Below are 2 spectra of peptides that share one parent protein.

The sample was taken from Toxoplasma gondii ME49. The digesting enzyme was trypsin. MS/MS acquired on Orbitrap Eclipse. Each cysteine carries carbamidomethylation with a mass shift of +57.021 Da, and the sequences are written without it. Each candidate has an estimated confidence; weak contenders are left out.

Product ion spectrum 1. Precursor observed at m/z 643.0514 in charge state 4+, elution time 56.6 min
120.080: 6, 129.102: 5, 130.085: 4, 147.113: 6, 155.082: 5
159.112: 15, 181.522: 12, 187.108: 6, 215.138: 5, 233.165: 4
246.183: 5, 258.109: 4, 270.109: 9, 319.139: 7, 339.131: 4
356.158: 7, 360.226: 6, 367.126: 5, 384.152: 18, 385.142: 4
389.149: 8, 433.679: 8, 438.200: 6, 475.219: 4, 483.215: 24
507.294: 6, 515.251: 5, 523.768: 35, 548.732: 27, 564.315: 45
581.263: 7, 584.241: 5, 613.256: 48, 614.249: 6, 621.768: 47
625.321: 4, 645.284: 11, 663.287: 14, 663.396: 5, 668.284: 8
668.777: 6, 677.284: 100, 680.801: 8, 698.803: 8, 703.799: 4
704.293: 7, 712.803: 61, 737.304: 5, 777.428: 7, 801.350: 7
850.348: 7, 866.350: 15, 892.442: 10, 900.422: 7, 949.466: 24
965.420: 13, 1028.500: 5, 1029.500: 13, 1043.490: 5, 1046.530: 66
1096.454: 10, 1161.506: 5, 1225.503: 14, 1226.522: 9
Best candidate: SVEM(ox)HHEVMEQAVPGDNVGFNVK [0.99]
Annotation:
120.080 → imm. F
129.102 → y1-H2O
130.085 → y1-NH3
147.113 → y1
155.082 → int(PG)
159.112 → a2
187.108 → b2
246.183 → y2
258.109 → int(EQ)
270.109 → int(PGD)
319.139 → int(GFN)
360.226 → y3
384.152 → int(PGDN)
389.149 → int(MEQ)
433.679 → b7^2
483.215 → b8^2
507.294 → y4
515.251 → y10-NH3^2
523.768 → y10^2
548.732 → b9^2
564.315 → y5
613.256 → b10^2
668.284 → b11-H2O^2
668.777 → b11-NH3^2
677.284 → b11^2
703.799 → b12-H2O^2
704.293 → b12-NH3^2
712.803 → b12^2
737.304 → b6
777.428 → y7
866.350 → b7
965.420 → b8
1029.500 → y10-NH3
1046.530 → y10
1096.454 → b9
1161.506 → b10-CH4SO
1225.503 → b10

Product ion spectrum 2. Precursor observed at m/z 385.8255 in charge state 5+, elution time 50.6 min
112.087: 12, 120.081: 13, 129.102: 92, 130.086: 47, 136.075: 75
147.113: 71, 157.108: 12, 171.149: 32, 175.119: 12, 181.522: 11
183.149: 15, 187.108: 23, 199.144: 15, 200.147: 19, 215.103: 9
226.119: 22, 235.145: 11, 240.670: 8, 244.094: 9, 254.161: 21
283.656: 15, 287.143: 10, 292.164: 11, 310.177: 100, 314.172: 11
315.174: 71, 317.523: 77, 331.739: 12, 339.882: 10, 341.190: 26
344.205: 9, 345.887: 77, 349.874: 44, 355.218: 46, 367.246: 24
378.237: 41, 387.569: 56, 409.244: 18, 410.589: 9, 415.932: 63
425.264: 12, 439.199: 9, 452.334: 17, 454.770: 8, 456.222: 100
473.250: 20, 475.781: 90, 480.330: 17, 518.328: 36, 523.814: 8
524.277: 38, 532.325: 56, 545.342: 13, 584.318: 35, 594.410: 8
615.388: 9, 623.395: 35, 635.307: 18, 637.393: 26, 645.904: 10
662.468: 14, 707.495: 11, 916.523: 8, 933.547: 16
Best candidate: RPSDKPLRLPLQDVYK [0.99]
Annotation:
112.087 → imm. R-NH3
129.102 → y1-H2O
130.086 → y1-NH3
136.075 → imm. Y
147.113 → y1
187.108 → int(DV-CO)
215.103 → int(DV)
244.094 → int(QD)
254.161 → b2
283.656 → b5-H2O^2
292.164 → y2-H2O
310.177 → y2
317.523 → b8^3
341.190 → b3
355.218 → b9^3
367.246 → int(PLR)
387.569 → b10^3
409.244 → y3
425.264 → b11^3
439.199 → b4-NH3
456.222 → b4
475.781 → b8^2
480.330 → int(PLRL)
523.814 → b9-NH3^2
524.277 → y4
532.325 → b9^2
584.318 → b5
635.307 → y5-NH3
637.393 → b11^2

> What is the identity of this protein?
Elongation factor 1-alpha (TGME49_286420, A0A125YKL3).

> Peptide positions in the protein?
RPSDKPLRLPLQDVYK (226-241), SVEMHHEVMEQAVPGDNVGFNVK (277-299).

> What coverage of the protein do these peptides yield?
9% of the protein: 39 of 448 residues.